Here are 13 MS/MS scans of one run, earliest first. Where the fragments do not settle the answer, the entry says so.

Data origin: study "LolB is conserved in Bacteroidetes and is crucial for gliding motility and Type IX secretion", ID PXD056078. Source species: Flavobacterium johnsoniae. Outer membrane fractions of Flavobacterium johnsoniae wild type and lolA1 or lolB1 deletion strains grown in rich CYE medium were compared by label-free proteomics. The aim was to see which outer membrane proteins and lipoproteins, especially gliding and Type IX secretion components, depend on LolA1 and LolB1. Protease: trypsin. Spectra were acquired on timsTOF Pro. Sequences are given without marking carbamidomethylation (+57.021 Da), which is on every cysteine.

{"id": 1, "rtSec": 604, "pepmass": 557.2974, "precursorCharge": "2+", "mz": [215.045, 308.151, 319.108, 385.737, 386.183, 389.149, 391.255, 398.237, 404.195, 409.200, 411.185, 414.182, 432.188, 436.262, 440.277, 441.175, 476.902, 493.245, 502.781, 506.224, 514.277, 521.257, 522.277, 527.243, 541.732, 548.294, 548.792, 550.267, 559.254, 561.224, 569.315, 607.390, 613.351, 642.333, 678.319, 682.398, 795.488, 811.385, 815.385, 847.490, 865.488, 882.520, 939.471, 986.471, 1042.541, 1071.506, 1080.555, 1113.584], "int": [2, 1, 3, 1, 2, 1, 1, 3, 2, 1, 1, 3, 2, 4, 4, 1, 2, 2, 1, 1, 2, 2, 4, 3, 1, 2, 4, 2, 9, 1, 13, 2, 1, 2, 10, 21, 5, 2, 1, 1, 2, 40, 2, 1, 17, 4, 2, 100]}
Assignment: KGIHPENYR
Assignment confidence: 0.90
Not ruled out: none close
Modified residues: none; Intensity explained: 41%; Neutral mass: 1112.580 Da
Explained peaks:
678.319 → y5
815.385 → y6
493.245 → y8(2+)
436.262 → b4
939.471 → b8
548.294 → prec-18(2+)
1113.584 → prec

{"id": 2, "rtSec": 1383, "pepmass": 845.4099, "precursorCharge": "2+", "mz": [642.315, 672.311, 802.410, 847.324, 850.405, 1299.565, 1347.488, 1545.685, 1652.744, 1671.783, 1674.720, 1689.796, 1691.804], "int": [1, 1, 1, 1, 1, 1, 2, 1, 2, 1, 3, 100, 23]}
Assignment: KANGQEEMPANEMLK
Assignment confidence: 0.60
Not ruled out: none close
Neutral mass: 1688.805 Da
Explained peaks:
802.410 → y7
1299.565 → b12
1689.796 → prec

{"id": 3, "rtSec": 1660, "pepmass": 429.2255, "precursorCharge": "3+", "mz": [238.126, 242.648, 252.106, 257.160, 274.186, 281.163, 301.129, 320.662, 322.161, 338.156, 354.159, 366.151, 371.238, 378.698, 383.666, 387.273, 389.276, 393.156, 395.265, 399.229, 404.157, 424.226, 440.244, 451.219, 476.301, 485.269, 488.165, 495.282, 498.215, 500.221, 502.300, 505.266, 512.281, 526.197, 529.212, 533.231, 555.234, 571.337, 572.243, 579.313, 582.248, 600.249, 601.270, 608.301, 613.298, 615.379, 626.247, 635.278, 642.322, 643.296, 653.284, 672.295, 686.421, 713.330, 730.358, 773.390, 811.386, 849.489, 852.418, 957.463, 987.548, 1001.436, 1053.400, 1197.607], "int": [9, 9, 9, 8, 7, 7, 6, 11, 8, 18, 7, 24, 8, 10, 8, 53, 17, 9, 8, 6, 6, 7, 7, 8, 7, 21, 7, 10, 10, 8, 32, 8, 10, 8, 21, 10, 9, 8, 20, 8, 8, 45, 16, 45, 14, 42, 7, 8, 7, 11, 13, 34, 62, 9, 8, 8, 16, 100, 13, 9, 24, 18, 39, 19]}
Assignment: AGGNHYAIDLVR
Assignment confidence: 0.99
Not ruled out: none close
Modified residues: none; Intensity explained: 44%; Neutral mass: 1284.655 Da
Explained peaks:
274.186 → y2
387.273 → y3
502.300 → y4
615.379 → y5
686.421 → y6
849.489 → y7
579.313 → y10(2+)
600.249 → b6
257.160 → y2-17
485.269 → y4-17
242.648 → y4-18(2+)
1197.607 → y11-17
582.248 → b6-18
653.284 → b7-18
301.129 → int. HY
366.151 → int. GGNH

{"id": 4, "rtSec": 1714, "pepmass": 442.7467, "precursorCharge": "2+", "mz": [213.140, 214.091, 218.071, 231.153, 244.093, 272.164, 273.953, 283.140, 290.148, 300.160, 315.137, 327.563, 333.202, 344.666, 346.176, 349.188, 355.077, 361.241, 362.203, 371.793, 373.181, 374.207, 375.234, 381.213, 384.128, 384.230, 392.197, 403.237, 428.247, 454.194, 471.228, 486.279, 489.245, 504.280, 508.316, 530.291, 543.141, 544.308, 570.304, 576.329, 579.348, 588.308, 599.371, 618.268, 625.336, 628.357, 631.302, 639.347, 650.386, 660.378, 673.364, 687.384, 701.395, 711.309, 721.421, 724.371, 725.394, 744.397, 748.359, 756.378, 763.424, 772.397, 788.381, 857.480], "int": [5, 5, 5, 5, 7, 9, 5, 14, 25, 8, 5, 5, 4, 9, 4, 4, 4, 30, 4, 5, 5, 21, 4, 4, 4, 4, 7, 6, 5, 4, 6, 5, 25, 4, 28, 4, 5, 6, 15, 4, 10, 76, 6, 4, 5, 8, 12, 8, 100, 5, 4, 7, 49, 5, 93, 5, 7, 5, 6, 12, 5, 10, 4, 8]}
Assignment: YAAAFLTK
Assignment confidence: 0.99
Not ruled out: none close
Modified residues: none; Intensity explained: 37%; Neutral mass: 883.479 Da
Explained peaks:
361.241 → y3
508.316 → y4
579.348 → y5
650.386 → y6
721.421 → y7
290.148 → int. AAF
362.203 → int. FLT

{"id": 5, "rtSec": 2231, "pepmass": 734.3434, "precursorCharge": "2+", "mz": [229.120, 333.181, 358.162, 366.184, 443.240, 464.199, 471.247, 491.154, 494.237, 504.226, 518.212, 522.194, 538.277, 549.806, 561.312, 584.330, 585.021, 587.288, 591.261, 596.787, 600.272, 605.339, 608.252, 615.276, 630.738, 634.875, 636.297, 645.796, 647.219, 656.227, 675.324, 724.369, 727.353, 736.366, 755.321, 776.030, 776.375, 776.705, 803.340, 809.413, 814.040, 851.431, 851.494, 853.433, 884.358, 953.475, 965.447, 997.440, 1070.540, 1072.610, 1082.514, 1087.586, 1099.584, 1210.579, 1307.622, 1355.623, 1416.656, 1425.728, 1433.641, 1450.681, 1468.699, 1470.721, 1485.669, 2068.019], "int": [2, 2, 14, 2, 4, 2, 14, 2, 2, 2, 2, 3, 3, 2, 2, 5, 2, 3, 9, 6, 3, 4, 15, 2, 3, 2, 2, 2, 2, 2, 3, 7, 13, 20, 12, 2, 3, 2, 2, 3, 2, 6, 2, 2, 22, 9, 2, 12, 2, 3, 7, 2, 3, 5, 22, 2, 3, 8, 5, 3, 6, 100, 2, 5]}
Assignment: LDEIIEFSGCER
Assignment confidence: 0.99
Not ruled out: none close
Modified residues: only the fixed ones; Intensity explained: 23%; Neutral mass: 1466.672 Da
Explained peaks:
464.199 → y3
608.252 → y5
755.321 → y6
884.358 → y7
997.440 → y8
229.120 → b2
358.162 → b3
471.247 → b4
584.330 → b5

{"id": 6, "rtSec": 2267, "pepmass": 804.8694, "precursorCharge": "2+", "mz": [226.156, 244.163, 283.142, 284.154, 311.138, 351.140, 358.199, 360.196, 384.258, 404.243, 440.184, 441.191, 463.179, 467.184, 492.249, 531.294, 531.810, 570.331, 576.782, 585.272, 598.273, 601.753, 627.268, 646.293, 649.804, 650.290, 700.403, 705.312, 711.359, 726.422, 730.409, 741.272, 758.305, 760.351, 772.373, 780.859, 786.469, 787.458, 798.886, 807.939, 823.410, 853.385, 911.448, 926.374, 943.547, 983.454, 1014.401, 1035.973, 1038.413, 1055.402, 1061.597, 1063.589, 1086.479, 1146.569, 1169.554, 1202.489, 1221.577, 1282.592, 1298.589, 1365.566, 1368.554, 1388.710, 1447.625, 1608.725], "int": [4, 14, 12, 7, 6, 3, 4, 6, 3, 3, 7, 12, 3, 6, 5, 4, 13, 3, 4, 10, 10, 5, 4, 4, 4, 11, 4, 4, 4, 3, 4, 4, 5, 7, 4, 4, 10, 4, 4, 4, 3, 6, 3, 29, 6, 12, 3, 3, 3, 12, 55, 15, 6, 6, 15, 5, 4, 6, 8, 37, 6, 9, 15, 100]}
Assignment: YFEWCLDHVDPK
Assignment confidence: 0.90
Not ruled out: none close
Modified residues: only the fixed ones; Intensity explained: 39%; Neutral mass: 1607.724 Da
Explained peaks:
244.163 → y2
983.454 → y8
1169.554 → y9
585.272 → y9(2+)
1298.589 → y10
649.804 → y10(2+)
311.138 → b2
440.184 → b3
1014.401 → b7
1365.566 → b10
226.156 → y2-18
283.142 → a2
1608.725 → prec

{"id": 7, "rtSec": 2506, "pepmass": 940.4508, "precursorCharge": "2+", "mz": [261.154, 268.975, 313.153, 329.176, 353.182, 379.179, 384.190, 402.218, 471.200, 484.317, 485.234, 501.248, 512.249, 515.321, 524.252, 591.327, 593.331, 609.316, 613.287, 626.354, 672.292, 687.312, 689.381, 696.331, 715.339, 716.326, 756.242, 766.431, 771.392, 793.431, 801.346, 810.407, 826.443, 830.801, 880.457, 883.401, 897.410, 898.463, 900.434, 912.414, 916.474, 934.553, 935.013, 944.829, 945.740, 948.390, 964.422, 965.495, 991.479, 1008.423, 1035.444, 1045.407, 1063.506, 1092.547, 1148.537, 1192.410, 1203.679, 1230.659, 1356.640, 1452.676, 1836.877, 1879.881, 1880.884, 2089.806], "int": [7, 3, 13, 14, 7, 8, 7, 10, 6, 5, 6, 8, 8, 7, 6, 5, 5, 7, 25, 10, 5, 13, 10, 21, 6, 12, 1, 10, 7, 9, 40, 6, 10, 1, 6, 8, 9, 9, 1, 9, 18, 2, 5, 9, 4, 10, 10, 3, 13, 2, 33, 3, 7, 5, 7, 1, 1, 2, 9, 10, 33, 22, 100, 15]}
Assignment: NSNLTTTIAYNYFSDR
Assignment confidence: 0.90
Not ruled out: none close
Modified residues: none; Intensity explained: 30%; Neutral mass: 1878.887 Da
Explained peaks:
524.252 → y4
687.312 → y5
801.346 → y6
964.422 → y7
1035.444 → y8
1148.537 → y9
916.474 → b9
1356.640 → b12
512.249 → b5-18
613.287 → b6-18
715.339 → b7-17
898.463 → b9-18
1879.881 → prec

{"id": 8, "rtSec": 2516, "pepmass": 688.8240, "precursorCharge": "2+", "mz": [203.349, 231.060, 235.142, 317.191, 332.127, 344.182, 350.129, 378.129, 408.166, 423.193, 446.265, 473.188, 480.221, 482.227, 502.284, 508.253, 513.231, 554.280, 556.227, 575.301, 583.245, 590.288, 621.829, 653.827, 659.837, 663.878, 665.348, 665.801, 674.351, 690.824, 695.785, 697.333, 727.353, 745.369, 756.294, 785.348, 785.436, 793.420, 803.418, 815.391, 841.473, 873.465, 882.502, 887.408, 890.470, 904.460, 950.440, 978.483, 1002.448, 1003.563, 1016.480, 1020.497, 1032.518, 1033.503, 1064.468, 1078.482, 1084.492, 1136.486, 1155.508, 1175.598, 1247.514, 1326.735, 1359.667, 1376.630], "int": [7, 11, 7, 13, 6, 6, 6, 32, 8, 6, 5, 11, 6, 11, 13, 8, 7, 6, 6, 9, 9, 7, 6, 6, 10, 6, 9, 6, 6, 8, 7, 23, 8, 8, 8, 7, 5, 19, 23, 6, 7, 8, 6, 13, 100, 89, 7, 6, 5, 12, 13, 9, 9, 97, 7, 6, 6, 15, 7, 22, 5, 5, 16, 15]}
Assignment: DDIETDIEELGK
Assignment confidence: 0.99
Not ruled out: none close
Modified residues: none; Intensity explained: 33%; Neutral mass: 1375.633 Da
Explained peaks:
446.265 → y4
575.301 → y5
803.418 → y7
904.460 → y8
1033.503 → y9
231.060 → b2
473.188 → b4
1016.480 → y9-17
508.253 → y9-18(2+)
556.227 → b5-18
1155.508 → b10-18
344.182 → int. IET

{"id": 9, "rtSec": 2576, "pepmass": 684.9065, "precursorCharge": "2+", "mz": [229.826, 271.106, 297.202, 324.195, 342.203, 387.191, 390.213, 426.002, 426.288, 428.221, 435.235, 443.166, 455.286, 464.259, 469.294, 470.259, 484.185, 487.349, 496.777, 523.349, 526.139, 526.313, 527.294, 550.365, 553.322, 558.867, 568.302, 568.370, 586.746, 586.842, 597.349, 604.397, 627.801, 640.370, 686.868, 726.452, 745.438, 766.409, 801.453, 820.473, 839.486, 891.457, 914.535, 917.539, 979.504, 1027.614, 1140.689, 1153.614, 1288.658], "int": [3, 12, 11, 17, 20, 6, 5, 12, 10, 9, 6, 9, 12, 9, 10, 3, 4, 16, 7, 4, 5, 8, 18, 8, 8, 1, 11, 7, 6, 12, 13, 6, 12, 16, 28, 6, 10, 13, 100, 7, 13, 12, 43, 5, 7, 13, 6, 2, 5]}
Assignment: EVILLGEQVLQK
Assignment confidence: 0.90
Not ruled out: none close
Modified residues: none; Intensity explained: 39%; Neutral mass: 1367.798 Da
Explained peaks:
801.453 → y7
914.535 → y8
1027.614 → y9
1140.689 → y10
342.203 → b3
455.286 → b4
568.370 → b5
324.195 → b3-18
550.365 → b5-18
470.259 → int. EQVL

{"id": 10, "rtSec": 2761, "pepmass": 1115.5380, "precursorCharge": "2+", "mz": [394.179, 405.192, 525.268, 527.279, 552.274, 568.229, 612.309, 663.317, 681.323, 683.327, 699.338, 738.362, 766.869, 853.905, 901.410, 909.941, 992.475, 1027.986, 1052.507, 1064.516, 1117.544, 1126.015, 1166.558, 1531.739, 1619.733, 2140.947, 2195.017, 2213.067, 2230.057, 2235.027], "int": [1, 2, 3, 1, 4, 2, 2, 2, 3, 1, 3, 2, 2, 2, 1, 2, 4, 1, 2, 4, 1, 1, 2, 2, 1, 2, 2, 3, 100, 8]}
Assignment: FTYISSPQQNPASAWFETR
Assignment confidence: 0.90
Not ruled out: none close
Modified residues: none; Intensity explained: 79%; Neutral mass: 2229.061 Da
Explained peaks:
552.274 → y4
738.362 → y5
1064.516 → y9
1531.739 → y13
909.941 → y16(2+)
525.268 → b4
612.309 → b5
699.338 → b6
1052.507 → b9
1166.558 → b10
394.179 → b3-18
681.323 → b6-18
2230.057 → prec

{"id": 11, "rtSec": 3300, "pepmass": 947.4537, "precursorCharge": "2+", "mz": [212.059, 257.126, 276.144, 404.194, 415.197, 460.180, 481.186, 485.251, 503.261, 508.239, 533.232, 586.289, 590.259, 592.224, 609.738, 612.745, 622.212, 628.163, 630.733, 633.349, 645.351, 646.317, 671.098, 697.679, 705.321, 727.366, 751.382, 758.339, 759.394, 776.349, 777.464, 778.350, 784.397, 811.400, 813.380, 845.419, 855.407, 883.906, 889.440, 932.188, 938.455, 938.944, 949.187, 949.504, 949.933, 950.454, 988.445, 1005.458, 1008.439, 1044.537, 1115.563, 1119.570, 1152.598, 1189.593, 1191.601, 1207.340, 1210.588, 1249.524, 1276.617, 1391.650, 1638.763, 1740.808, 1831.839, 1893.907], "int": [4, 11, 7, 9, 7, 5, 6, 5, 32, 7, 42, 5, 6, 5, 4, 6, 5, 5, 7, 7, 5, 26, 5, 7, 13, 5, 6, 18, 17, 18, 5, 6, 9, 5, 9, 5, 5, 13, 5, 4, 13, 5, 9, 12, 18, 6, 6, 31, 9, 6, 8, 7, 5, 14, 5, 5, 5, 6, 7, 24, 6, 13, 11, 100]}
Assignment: GAQFVDSAIDMIIENDR
Assignment confidence: 0.99
Not ruled out: none close
Modified residues: none; Intensity explained: 57%; Neutral mass: 1892.893 Da
Explained peaks:
533.232 → y4
646.317 → y5
759.394 → y6
1005.458 → y8
1189.593 → y10
1276.617 → y11
1391.650 → y12
257.126 → b3
404.194 → b4
503.261 → b5
705.321 → b7
776.349 → b8
889.440 → b9
988.445 → y8-17
586.289 → y10-18(2+)
485.251 → b5-18
758.339 → b8-18
938.455 → prec-18(2+)
938.944 → prec-17(2+)
1893.907 → prec

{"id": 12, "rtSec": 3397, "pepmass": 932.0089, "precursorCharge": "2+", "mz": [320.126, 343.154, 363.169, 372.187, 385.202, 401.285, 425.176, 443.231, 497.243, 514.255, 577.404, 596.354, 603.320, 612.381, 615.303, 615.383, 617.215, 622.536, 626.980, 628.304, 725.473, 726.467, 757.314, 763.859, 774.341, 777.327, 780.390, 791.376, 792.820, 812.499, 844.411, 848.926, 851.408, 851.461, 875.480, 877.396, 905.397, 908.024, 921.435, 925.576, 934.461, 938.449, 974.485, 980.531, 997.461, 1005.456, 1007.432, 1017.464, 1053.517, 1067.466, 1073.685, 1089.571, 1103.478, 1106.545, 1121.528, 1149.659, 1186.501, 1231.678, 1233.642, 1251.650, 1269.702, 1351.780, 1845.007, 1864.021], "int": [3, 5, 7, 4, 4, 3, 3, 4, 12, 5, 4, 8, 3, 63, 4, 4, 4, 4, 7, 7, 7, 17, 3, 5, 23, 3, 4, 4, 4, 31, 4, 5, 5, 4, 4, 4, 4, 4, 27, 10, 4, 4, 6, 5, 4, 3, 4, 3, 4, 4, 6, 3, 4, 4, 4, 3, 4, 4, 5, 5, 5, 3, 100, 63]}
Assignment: QLSNANYFLSIPNILR
Assignment confidence: 0.99
Not ruled out: none close
Modified residues: none; Intensity explained: 32%; Neutral mass: 1862.003 Da
Explained peaks:
401.285 → y3
612.381 → y5
725.473 → y6
812.499 → y7
925.576 → y8
443.231 → b4
514.255 → b5
628.304 → b6
791.376 → b7
938.449 → b8
1251.650 → b11
497.243 → b5-17
774.341 → b7-17
1121.528 → b10-17
1233.642 → b11-18

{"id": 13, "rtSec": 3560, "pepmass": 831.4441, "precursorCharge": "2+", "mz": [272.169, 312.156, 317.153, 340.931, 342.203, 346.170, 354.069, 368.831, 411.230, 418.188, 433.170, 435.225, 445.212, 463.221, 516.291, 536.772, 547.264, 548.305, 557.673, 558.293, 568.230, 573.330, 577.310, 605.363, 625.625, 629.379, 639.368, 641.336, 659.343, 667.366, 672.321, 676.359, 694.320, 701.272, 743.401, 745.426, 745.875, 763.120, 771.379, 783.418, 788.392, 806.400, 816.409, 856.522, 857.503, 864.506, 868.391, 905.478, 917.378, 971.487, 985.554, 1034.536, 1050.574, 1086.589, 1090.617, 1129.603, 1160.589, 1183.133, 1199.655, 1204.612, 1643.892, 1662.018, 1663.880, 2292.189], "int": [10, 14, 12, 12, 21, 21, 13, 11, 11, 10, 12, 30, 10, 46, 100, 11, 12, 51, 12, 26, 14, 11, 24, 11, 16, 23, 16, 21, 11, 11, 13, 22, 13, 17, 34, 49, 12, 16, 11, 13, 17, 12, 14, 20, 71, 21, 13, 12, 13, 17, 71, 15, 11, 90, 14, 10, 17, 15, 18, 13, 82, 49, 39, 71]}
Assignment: FSDLLTELNIPFPR
Assignment confidence: 0.99
Not ruled out: none close
Modified residues: none; Intensity explained: 32%; Neutral mass: 1660.874 Da
Explained peaks:
272.169 → y2
516.291 → y4
629.379 → y5
985.554 → y8
1086.589 → y9
1199.655 → y10
463.221 → b4
806.400 → b7
445.212 → b4-18
558.293 → b5-18
659.343 → b6-18
788.392 → b7-18
435.225 → a4
342.203 → int. DLL